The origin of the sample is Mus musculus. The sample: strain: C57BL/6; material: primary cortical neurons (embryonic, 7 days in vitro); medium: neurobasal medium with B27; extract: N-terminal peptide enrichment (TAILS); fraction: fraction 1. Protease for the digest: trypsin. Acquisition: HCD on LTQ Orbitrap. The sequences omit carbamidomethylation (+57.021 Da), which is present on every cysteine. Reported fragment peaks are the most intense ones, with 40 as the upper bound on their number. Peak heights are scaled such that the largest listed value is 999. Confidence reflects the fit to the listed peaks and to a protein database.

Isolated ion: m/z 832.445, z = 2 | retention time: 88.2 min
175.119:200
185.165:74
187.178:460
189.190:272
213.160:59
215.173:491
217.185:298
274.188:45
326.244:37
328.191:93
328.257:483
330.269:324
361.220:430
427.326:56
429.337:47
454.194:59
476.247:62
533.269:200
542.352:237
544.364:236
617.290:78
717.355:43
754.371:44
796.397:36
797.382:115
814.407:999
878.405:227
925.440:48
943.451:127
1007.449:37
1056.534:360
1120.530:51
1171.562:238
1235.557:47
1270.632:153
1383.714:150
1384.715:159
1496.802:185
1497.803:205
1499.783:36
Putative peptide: (me2+4)-AILVDLEPGTM(ox)DSVR
Reliability: probable, 90%
Other contenders: none
Backbone bonds with an ion: 10 of 14; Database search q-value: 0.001; Neutral mass: 1662.875 Da; Stretches of unproven order: A1-I2, P8-M11
Marked peaks:
175.119:200 = y1
185.165:74 = unassigned
187.178:460 = unassigned
189.190:272 = a2
213.160:59 = unassigned
215.173:491 = unassigned
217.185:298 = b2
274.188:45 = y2
326.244:37 = internal-ILV
328.191:93 = unassigned
328.257:483 = unassigned
330.269:324 = b3
361.220:430 = y3
427.326:56 = unassigned
429.337:47 = b4
454.194:59 = unassigned
476.247:62 = y4
533.269:200 = unassigned
542.352:237 = unassigned
544.364:236 = b5
617.290:78 = unassigned
717.355:43 = y7-CH4SO
754.371:44 = unassigned
796.397:36 = unassigned
797.382:115 = unassigned
814.407:999 = y8-CH4SO
878.405:227 = y8
925.440:48 = unassigned
943.451:127 = y9-CH4SO
1007.449:37 = y9
1056.534:360 = y10-CH4SO
1120.530:51 = y10
1171.562:238 = y11-CH4SO
1235.557:47 = y11
1270.632:153 = y12-CH4SO
1383.714:150 = y13-CH4SO
1384.715:159 = y13-CH4SO+i
1496.802:185 = y14-CH4SO
1497.803:205 = y14-CH4SO+i
1499.783:36 = unassigned